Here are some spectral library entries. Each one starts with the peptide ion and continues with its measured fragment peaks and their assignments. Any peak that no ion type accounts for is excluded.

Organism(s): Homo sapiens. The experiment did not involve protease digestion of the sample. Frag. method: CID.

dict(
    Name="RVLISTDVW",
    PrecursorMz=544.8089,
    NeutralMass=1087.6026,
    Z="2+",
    masses=np.array([205.097, 304.164, 369.258, 403.181, 442.762, 482.344, 569.376, 607.271, 670.424, 720.356, 785.450, 884.518]),
    heights=np.array([249, 23, 19, 12, 87, 78, 22, 49, 17, 22, 68, 1000]),
    annotation=["y1", "y2", "b3", "int. STDV", "b8^2", "b4", "b5", "y5", "b6", "y6", "b7", "b8"]
)
Confidence: 99%

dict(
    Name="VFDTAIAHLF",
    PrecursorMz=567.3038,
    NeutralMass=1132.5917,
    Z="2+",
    masses=np.array([166.086, 219.149, 247.143, 251.149, 279.169, 322.186, 362.170, 416.228, 428.221, 435.226, 435.270, 463.218, 475.759, 484.762, 487.265, 506.260, 508.762, 516.245, 534.255, 600.349, 629.331, 647.339, 671.386, 700.363, 718.375, 772.434, 837.428, 855.435, 869.450, 887.460, 968.519, 1016.513, 1034.528]),
    heights=np.array([11, 205, 200, 14, 110, 17, 160, 222, 38, 19, 31, 159, 74, 83, 477, 35, 42, 97, 458, 609, 64, 306, 248, 50, 173, 266, 17, 265, 219, 1000, 343, 35, 50]),
    annotation=["y1", "a2", "b2", "int. HL", "y2", "int. IAH", "b3", "y3", "b8^2", "y8-H2O^2", "int. IAHL", "b4", "b9-H2O^2", "b9^2", "y4", "a5", "y9-H2O^2", "b5-H2O", "b5", "y5", "b6-H2O", "b6", "y6", "b7-H2O", "b7", "y7", "b8-H2O", "b8", "y8-H2O", "y8", "b9", "y9-H2O", "y9"]
)
Confidence: 99%

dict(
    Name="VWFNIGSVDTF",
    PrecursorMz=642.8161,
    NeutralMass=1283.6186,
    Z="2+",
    masses=np.array([286.155, 547.264, 607.275, 625.285, 660.350, 717.372, 738.366, 852.408, 903.472, 1119.542]),
    heights=np.array([64, 217, 107, 1000, 731, 66, 183, 172, 115, 102]),
    annotation=["b2", "b4", "y6-H2O", "y6", "b5", "b6", "y7", "y8", "b8", "b10"]
)
Confidence: 99%

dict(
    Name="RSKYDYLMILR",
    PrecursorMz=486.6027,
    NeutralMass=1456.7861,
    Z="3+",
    masses=np.array([175.118, 288.203, 325.665, 372.234, 398.192, 401.285, 455.228, 463.740, 532.327, 645.411, 650.323, 808.477]),
    heights=np.array([49, 94, 384, 67, 64, 381, 50, 95, 1000, 305, 218, 280]),
    annotation=["y1", "y2", "b5^2", "b3", "b6-H2O^2", "y3", "b7-NH3^2", "b7^2", "y4", "y5", "b5", "y6"]
)
Confidence: 99%

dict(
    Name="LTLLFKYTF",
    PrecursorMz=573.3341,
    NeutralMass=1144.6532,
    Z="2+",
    masses=np.array([166.086, 267.131, 310.212, 389.255, 413.312, 441.306, 558.291, 705.359, 818.442, 931.525, 980.583]),
    heights=np.array([61, 80, 403, 84, 275, 335, 160, 1000, 392, 512, 567]),
    annotation=["y1", "y2", "b3-H2O", "int. LFK", "a4", "b4", "y4", "y5", "y6", "y7", "b8"]
)
Confidence: 99%

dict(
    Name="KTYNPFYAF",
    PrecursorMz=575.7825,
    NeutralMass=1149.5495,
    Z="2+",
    masses=np.array([166.086, 237.123, 400.187, 490.229, 493.241, 507.255, 644.307, 751.375, 914.439, 985.479]),
    heights=np.array([95, 214, 65, 205, 449, 213, 372, 60, 743, 1000]),
    annotation=["y1", "y2", "y3", "b4-NH3", "b8^2", "b4", "y5", "b6", "b7", "b8"]
)
Confidence: 99%